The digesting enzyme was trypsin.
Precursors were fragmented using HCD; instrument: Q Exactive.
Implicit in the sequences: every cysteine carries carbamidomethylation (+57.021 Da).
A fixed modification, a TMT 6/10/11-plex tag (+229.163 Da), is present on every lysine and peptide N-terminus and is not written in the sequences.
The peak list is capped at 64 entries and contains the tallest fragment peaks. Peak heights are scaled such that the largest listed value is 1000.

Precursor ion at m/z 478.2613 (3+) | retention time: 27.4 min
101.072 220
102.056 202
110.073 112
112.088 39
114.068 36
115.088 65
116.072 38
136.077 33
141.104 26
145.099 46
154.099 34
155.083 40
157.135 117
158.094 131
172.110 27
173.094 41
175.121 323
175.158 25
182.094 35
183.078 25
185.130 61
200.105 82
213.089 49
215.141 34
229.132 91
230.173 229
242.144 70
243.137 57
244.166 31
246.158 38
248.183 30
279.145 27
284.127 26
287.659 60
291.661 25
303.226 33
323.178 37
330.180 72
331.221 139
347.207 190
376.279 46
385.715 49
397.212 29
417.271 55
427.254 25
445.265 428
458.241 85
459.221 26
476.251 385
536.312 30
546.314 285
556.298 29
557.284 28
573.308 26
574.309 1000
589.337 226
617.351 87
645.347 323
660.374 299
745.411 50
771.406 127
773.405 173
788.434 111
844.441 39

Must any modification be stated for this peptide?
Nope.

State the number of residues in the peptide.
Its length is 11 residues.

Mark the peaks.
101.07  Imm-Q
102.06  Imm-E
112.09  Imm-R-17
145.10  int(TA-28)
155.08  int(TA-18)
157.14  int(AI-28)
158.09  y(1)-17
172.11  int(AQ-28)
173.09  int(TA)
175.12  y(1)
185.13  int(AI)
200.11  int(AQ)
215.14  int(IE-28)
229.13  y(2)-17
230.17  tag ion
243.14  int(IE)
246.16  y(2)
303.23  a(1)
330.18  y(3)-17
331.22  b(1)
347.21  y(3)
385.72  y(7)-18^2
417.27  a(2)
427.25  b(2)-18
445.27  b(2)
458.24  y(4)-18
459.22  y(4)-17
476.25  y(4)
546.31  a(3)
556.30  b(3)-18
557.28  b(3)-17
574.31  b(3)
589.34  y(5)
617.35  a(4)
645.35  b(4)
660.37  y(6)
745.41  a(5)
771.41  y(7)-17
773.41  b(5)
788.43  y(7)
844.44  b(6)

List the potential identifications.
TNEAQAIETAR
Probability correct: 99%